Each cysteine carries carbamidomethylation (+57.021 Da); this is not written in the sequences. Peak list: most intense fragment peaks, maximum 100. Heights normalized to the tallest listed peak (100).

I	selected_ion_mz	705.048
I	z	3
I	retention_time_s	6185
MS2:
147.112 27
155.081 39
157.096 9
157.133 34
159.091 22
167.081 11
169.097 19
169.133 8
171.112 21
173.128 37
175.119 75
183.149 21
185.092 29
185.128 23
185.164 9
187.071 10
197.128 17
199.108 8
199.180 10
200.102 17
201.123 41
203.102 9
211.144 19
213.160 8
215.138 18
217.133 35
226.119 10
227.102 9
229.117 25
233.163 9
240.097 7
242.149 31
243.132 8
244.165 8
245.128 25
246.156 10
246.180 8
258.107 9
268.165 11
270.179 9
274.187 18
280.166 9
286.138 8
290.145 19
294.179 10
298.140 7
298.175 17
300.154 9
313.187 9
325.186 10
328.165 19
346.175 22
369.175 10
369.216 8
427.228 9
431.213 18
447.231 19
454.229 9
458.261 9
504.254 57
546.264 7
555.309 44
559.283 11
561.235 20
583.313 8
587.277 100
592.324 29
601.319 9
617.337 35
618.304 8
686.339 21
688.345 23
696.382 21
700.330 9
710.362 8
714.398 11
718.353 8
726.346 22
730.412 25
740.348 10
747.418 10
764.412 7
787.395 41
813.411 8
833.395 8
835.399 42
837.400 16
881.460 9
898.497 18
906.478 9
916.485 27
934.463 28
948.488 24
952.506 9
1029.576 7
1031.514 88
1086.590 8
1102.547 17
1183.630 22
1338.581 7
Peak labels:
175.119 y1 +R
447.231 y4 +GSQ
504.254 y5 +G
617.337 y6 +I
730.412 y7 +L
916.485 y9 +GE
1029.576 y10 +I
1086.590 y11 +G
1183.630 y12 +P
592.324 y12²⁺
201.123 b2 +TV
583.313 y12-H2O²⁺
948.488 y19-NH3²⁺
325.186 b4-H2O
700.330 b7-H2O
813.411 b8-H2O
173.128 a2
244.165 a3
242.149 internal VAA
268.165 internal PGI
300.154 internal IGE
454.229 internal PGIGE
Putative IDs:
1) TVAAM[Oxidation]DLLVPGIGELIGGSQR, probability 0.99
Modified residues: oxidation on M5
Monoisotopic mass: 2112.1249 Da
Intensity explained: 27%
Backbone bonds with an ion: 10 of 20
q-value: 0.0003
Observed mass: 2112.122 Da

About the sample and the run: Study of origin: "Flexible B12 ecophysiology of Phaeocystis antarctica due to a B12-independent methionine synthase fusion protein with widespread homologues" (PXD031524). Sample organism: Phaeocystis antarctica. The protease here was trypsin. Mass spectrometer: Q Exactive.